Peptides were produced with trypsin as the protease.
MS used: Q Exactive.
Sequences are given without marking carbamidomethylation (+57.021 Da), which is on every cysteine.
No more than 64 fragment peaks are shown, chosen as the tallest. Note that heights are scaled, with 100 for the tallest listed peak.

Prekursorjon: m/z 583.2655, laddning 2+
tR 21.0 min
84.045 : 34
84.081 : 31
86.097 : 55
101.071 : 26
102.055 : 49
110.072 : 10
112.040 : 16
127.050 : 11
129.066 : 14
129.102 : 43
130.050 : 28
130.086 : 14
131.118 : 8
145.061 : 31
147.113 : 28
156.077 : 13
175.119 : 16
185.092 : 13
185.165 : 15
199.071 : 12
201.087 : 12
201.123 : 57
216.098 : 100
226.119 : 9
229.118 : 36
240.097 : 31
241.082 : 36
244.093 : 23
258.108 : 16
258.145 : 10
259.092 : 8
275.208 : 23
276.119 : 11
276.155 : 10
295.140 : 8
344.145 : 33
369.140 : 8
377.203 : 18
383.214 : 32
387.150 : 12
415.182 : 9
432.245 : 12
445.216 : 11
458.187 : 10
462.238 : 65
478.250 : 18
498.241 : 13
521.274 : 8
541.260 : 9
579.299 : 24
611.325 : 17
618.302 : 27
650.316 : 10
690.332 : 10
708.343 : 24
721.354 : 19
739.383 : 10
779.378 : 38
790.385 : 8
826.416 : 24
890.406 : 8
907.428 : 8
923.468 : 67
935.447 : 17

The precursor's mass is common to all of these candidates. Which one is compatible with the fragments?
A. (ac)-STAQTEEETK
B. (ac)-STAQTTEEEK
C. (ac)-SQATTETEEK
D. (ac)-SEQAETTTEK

(ac)-SEQAETTTEK (D). The b and y ion matches total 4 for A, 4 for B, 4 for C and 12 for D.

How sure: 99%
What each peak is: imm(E-H2O) 84.045, imm(K-NH3) 84.081, imm(Q) 101.071, a1 102.055, y1-H2O 129.102, b1 130.050, y1-NH3 130.086, y1 147.113, b2-H2O 241.082, y2-H2O 258.145, b2 259.092, y2 276.155, b3-H2O 369.140, y3 377.203, b3 387.150, y8-H2O^2 445.216, b4 458.187, y4 478.250, y5 579.299, y6-H2O 690.332, y6 708.343, y7 779.378, y8-NH3 890.406, y8 907.428
Probably co-isolated: VEDVAEMDKK, charge 2, m/z 582.28; its peaks: b2 229.118, y2 275.208, b3 344.145, y4 521.274, y5 650.316, y6 721.354, y8 935.447